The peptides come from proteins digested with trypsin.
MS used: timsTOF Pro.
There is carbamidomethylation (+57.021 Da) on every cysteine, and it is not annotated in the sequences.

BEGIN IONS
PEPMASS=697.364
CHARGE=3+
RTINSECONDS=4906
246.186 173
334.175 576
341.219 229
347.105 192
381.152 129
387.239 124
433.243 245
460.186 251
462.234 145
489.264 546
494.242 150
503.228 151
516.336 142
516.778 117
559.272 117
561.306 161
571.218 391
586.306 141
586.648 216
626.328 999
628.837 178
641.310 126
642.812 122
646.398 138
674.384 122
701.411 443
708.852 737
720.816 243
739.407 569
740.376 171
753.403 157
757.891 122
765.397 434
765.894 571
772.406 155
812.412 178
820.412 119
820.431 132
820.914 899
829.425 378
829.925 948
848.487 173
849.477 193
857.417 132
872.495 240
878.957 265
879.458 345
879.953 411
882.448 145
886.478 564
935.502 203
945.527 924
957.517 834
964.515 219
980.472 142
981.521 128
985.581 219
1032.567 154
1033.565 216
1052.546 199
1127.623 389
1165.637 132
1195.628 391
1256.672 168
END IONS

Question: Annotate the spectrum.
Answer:
m/z 246.19: y2
m/z 334.18: b3
m/z 341.22: internal IVQ
m/z 347.11: internal CEG
m/z 381.15: internal HNE
m/z 433.24: b4
m/z 460.19: internal LCEG
m/z 489.26: y4
m/z 561.31: b5
m/z 586.31: y15^3
m/z 626.33: y5
m/z 628.84: y11^2
m/z 646.40: a6
m/z 674.38: b6
m/z 708.85: y12^2
m/z 739.41: y6
m/z 765.40: y13^2
m/z 765.89: y13^2+i
m/z 820.41: y14-18^2
m/z 820.91: y14-17^2
m/z 829.43: y14^2
m/z 878.96: y15^2
m/z 879.46: y15^2+i
m/z 879.95: y15^2+2i
m/z 886.48: y7
m/z 935.50: y16^2
m/z 957.52: y8
m/z 1127.62: y10
m/z 1256.67: y11

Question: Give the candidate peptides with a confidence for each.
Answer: YGIVQLCEGLAFLHNEVK
Probability: 99%